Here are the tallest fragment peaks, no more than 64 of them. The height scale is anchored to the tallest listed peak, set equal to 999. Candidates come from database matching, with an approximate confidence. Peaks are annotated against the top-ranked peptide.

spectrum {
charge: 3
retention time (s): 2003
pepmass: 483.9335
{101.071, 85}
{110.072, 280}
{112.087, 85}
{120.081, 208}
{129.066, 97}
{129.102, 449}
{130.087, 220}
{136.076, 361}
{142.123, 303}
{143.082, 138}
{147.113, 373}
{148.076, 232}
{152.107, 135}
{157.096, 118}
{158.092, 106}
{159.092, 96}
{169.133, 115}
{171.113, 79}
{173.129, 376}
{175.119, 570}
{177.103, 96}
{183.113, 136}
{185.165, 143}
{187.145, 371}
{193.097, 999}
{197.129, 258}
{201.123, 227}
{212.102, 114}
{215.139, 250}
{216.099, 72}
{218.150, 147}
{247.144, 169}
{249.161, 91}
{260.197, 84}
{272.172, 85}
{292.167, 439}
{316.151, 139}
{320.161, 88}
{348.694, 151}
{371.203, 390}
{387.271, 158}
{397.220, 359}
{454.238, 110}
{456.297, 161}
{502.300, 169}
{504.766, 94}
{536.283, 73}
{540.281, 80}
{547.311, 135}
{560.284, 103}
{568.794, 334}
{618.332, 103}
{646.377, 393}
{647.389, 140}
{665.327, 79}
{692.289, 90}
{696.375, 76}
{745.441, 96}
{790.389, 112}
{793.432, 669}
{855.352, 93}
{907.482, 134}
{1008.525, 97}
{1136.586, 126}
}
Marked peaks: 175.119 y1 | 387.271 y3 | 502.300 y4 | 696.375 y5 | 348.694 y5++ | 793.432 y6 | 397.220 y6++ | 907.482 y7 | 454.238 y7++ | 1008.525 y8 | 504.766 y8++ | 540.281 y9++ | 1136.586 y10 | 568.794 y10++ | 618.332 y11++ | 215.139 b2 | 158.092 y1-NH3 | 560.284 y10-NH3++ | 197.129 b2-H2O | 187.145 a2 | 110.072 imm H | 112.087 imm R-NH3
Top candidate: LTVGATNPH(+57.02)DVLR, fairly confident, 90%
Elemental formula: C62H104N20O20
Calculated mass: 1448.7736 Da
Precursor mass error: +3.5 ppm
Intensity explained: 36%
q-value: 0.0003
Taxon: Streptomyces peucetius
Measured neutral mass: 1448.779 Da

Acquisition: The sample comes from Streptomyces peucetius subsp. caesius. Proteolytic enzyme: trypsin. Data were collected with HCD fragmentation on Q Exactive HF.